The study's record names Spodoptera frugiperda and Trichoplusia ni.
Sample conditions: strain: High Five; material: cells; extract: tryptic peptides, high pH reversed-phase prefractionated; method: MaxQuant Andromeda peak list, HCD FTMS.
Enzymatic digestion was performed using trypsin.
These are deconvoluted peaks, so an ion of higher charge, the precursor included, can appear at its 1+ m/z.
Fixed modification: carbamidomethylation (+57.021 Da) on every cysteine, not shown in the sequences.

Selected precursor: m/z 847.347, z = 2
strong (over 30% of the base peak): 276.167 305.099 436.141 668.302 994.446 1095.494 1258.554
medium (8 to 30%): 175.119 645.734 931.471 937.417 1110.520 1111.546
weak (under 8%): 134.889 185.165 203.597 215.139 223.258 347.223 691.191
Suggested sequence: (ac)-MMMYTGTSTEQDTR - 0.99
Modified residues: acetylation on the N-terminus
Matched intensity: 75%
Bonds covered: 7 of 13
Fragment annotation: 175.12 (y1), 276.17 (y2), 305.10 (b2), 436.14 (b3), 937.42 (y8), 994.45 (y9), 1095.49 (y10), 1258.55 (y11)